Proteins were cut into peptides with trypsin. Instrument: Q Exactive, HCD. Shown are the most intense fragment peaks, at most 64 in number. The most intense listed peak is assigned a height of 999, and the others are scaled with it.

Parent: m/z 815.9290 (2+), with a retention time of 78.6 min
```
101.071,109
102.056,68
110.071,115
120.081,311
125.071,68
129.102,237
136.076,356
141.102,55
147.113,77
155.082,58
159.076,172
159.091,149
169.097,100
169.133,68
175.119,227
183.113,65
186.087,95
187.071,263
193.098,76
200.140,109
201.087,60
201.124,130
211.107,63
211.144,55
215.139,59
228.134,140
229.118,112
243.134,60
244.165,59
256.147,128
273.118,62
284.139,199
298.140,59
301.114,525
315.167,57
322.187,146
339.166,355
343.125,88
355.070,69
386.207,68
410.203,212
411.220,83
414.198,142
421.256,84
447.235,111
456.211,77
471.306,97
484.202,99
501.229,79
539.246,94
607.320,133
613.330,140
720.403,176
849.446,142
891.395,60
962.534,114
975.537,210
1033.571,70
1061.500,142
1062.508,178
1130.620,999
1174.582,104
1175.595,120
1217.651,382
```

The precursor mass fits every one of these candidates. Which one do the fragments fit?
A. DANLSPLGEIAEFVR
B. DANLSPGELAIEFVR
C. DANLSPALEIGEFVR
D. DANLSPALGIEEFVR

Which one? C, DANLSPALEIGEFVR.

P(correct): 0.99
Identified fragments:
1130.62,y10+
301.11,b3+
1217.65,y11+
120.08,imm(F)
187.07,b2+
175.12,y1+
720.40,y6+
159.08,a2+
414.20,b4+
849.45,y7+
228.13,int(NL)
607.32,y5+
201.12,int(LS)
962.53,y8+
200.14,int(NL-CO)
169.10,int(PA)
484.20,b5-NH3+
186.09,int(AN)
421.26,y3+
411.22,int(PALE)
501.23,b5+
1033.57,y9+
102.06,imm(E)
183.11,int(LS-H2O)
273.12,a3+
243.13,int(LE)
215.14,int(LE-CO)
315.17,int(NLS)
141.10,int(PA-CO)